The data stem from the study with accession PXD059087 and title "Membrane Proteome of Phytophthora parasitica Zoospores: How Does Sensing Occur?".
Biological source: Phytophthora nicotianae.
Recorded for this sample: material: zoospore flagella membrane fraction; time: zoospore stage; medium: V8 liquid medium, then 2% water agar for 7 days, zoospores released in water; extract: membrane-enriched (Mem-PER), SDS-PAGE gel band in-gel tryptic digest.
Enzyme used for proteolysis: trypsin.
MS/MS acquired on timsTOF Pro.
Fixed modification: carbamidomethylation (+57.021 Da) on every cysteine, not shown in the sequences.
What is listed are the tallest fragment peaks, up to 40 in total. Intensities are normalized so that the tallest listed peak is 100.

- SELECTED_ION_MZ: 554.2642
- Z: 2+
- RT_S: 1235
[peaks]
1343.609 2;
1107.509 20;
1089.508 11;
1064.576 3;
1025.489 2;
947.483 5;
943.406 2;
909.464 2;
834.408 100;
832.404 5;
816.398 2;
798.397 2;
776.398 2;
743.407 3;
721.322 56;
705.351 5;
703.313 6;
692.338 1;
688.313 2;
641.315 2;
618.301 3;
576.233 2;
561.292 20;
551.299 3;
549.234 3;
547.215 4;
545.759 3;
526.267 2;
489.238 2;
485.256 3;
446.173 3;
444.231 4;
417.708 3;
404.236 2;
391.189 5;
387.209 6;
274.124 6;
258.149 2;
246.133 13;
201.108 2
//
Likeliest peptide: CILCGIDEK, probability 99%
Mods: only the fixed ones
Chemical formula: C45H78N12O16S2
Calculated monoisotopic mass: 1106.5100 Da
Precursor mass error: +3.5 ppm
Matched intensity: 66%
Measured neutral mass: 1106.514 Da
Assignments:
mz,ion
391.189,y3
561.292,y5
721.322,y6
834.408,y7
417.708,y7^2
274.124,b2
387.209,b3
258.149,y2-H2O
703.313,y6-H2O
816.398,y7-H2O
943.406,b8-H2O
444.231,internal ILCG
446.173,internal CGID